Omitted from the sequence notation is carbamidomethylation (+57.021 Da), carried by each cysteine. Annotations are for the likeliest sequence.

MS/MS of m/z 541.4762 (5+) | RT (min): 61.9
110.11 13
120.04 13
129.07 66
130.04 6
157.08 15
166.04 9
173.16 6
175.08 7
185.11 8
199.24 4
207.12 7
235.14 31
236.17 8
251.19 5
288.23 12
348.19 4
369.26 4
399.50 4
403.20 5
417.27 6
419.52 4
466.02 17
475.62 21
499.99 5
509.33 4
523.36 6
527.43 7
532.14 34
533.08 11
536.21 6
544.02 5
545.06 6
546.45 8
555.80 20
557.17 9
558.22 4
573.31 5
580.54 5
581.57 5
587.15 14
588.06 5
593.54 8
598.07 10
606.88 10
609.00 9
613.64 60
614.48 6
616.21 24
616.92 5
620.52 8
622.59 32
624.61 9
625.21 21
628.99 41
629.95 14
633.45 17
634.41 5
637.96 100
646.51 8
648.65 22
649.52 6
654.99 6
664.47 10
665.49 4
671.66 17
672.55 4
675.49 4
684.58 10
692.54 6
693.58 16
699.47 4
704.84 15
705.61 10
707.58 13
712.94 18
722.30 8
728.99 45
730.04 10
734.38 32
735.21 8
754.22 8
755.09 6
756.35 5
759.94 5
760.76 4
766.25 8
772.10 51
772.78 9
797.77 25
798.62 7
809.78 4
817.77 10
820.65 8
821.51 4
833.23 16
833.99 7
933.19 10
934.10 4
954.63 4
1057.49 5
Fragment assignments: 175.08 y1 | 288.23 y2 | 417.27 y3 | 532.14 y4 | 466.02 y7²⁺ | 628.99 y11²⁺ | 693.58 y12²⁺ | 728.99 y13²⁺ | 797.77 y14²⁺ | 833.23 y15²⁺ | 933.19 y17²⁺ | 622.59 y17³⁺ | 671.66 y18³⁺ | 734.38 y20³⁺ | 772.10 y21³⁺ | 157.08 b2 | 624.61 b12²⁺ | 772.78 b15²⁺ | 573.31 b6-H2O | 129.07 a2 | 555.80 b11²⁺ or y15³⁺ | 110.11 Imm-H | 120.04 Imm-F | 533.08 y4 M+1
Plausible peptides:
  GVPHLSTFSLAHAEPGGDIERDEIR [99%]
Monoisotopic mass: 2702.3412 Da
Precursor mass error: +1.2 ppm
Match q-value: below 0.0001
Source protein: Bax inhibitor 1, related protein (TGME49_255895, S8F3E8)
Precursor neutral mass: 2702.345 Da

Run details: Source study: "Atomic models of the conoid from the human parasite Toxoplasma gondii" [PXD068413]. Sampled organism(s): Toxoplasma gondii. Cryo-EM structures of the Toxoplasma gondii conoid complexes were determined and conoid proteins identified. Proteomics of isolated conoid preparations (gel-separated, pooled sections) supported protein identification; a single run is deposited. Enzyme: trypsin. Which instrument? Orbitrap Eclipse. Fragment tolerance: 0.5 m/z.